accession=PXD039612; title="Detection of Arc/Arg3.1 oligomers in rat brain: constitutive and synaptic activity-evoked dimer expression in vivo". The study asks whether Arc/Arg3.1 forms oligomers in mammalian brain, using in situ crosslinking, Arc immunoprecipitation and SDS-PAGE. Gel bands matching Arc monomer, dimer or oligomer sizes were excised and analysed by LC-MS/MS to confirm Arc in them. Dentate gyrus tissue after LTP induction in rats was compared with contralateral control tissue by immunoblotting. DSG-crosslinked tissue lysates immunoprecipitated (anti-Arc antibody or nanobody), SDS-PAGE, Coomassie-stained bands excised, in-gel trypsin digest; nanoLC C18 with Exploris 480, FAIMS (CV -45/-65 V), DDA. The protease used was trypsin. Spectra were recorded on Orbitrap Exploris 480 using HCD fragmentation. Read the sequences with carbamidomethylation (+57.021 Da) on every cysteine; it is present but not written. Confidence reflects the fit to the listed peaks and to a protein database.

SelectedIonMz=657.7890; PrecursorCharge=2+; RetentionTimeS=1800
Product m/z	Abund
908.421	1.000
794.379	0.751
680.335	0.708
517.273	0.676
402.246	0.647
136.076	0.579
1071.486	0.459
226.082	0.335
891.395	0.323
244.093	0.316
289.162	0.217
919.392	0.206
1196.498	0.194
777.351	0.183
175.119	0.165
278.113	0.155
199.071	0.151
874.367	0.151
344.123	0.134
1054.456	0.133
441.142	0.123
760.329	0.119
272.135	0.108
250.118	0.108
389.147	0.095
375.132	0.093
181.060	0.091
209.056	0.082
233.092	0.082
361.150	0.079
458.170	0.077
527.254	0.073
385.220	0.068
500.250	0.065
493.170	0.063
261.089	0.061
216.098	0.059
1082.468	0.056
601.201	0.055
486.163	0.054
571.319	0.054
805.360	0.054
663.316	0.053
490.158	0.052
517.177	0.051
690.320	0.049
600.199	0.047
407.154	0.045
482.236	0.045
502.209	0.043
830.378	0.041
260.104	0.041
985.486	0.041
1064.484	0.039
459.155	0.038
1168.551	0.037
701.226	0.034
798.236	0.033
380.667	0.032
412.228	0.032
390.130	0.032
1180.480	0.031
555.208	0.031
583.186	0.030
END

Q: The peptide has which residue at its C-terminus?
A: Arginine, symbol R.

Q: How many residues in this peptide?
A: The peptide has 10 residues.

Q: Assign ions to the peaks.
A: imm(Y) at 136.076 | y_1 at 175.119 | a_2 at 216.098 | b_2-H2O at 226.082 | b_2 at 244.093 | int NY-CO at 250.118 | y_2-NH3 at 272.135 | int NY at 278.113 | y_2 at 289.162 | y_3-NH3 at 385.220 | b_3-H2O at 389.147 | b_3-NH3 at 390.130 | y_3 at 402.246 | b_3 at 407.154 | y_4-NH3 at 500.250 | y_4 at 517.273 | y_5 at 680.335 | y_6-NH3 at 777.351 | y_6 at 794.379 | y_7-NH3 at 891.395 | y_7 at 908.421 | y_8-NH3 at 1054.456 | y_8 at 1071.486

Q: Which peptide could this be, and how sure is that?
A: ENYNNYDLNR (99%)

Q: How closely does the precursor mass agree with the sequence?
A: A theoretical m/z of 657.7891 puts the error at -0.1 ppm.